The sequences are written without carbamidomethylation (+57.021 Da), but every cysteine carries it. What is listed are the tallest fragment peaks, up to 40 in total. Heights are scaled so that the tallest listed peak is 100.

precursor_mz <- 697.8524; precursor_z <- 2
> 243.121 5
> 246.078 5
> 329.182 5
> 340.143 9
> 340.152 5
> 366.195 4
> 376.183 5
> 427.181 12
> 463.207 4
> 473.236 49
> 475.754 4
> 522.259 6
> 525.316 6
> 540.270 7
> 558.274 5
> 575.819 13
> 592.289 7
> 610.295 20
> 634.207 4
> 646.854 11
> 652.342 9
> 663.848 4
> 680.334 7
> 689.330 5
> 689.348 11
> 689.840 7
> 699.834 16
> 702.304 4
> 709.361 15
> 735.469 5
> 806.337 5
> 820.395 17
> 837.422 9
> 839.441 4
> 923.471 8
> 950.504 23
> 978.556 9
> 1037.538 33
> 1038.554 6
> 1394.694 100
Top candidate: EDLSIQVHPNDK
Confidence: near certain
Monoisotopic mass: 1393.6838 Da
Error: +4.6 ppm
Explained intensity: 69%
Backbone bonds with an ion: 8 of 11
Measured neutral mass: 1393.690 Da
Residues whose order the peaks leave open: E1-D2, N10-K12
Peak identities: 376.183 y3+, 473.236 y4+, 610.295 y5+, 709.361 y6+, 837.422 y7+, 950.504 y8+, 475.754 y8++, 1037.538 y9+, 575.819 y10++, 558.274 b5+, 592.289 y5-H2O+, 820.395 y7-NH3+, 340.152 b3-H2O+, 427.181 b4-H2O+, 540.270 b5-H2O+, 689.330 precursor-NH3++, 1394.694 precursor+, 329.182 internal-SIQ

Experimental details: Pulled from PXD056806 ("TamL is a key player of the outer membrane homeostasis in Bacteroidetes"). Sample organism: Flavobacterium johnsoniae. Sample details: medium: CYE medium. For digestion, trypsin was used. MS/MS acquired on timsTOF Pro.